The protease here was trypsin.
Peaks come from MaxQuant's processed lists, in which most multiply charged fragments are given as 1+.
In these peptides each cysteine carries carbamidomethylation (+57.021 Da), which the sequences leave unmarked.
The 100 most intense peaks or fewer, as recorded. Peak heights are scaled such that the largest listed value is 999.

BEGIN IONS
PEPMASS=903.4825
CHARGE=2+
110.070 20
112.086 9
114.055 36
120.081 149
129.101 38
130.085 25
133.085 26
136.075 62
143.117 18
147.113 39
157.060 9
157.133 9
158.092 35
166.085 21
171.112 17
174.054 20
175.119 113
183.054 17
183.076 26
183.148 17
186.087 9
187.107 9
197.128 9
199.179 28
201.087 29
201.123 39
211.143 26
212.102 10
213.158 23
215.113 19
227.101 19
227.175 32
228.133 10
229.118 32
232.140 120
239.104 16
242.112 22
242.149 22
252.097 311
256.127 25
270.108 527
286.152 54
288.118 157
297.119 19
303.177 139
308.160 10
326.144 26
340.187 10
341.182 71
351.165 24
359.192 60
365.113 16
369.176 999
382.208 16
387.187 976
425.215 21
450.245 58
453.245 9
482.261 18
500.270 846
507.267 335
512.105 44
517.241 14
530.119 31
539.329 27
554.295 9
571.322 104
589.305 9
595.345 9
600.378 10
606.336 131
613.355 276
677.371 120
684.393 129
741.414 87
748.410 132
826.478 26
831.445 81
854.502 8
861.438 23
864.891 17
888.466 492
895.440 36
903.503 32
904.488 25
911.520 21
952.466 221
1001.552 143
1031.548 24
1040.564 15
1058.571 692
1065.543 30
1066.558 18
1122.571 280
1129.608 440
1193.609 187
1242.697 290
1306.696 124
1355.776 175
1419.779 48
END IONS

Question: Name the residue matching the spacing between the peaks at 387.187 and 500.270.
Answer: For a gap of 113.083, the match is leucine or isoleucine (L/I), with residue mass 113.084.

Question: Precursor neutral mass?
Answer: 1804.950 Da, from (m/z − 1.00728) × 2.

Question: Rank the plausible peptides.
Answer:
#1 [Acetyl]-ASSVILAGLGM[Oxidation]AAVGFAGR (99%)

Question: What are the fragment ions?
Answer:
y1	175.119
y2	232.140
y3	303.177
y4	450.245
y5	507.267
y6	606.336
y7	677.371
y8	748.410
y9	895.440
y10	952.466
y11	1065.543
y12	1122.571
y13	1193.609
y14	1306.696
y15	1419.779
b1	114.055
b2	201.087
b3	288.118
b4	387.187
b5	500.270
b6	613.355
b7	684.393
b8	741.414
b9	854.502
b10	911.520
y1-17	158.092
y2-17	215.113
y3-17	286.152
y6-17	589.305
y9-64	831.445
y10-64	888.466
y11-64	1001.552
y12-64	1058.571
y13-64	1129.608
y14-64	1242.697
y15-64	1355.776
b2-18	183.076
b3-18	270.108
b4-18	369.176
b5-18	482.261
b6-18	595.345
a4	359.192
internal-GL-28	143.117
internal-GL	171.112
internal-SV	187.107
internal-IL-28	199.179
internal-VI	213.158
internal-IL	227.175
internal-GLG	228.133
internal-LAG	242.149
imm(R-17)	112.086
imm(F)	120.081

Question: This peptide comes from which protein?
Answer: SFRICE_004338 (SFRICE_004338, A0A2H1V8F6, Spodoptera frugiperda), residues 11 to 29; it is shared, with other genes numbering 2.

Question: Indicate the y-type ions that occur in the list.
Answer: y1, y2, y3, y4, y5, y6, y7, y8, y9, y10, y11, y12, y13, y14 and y15.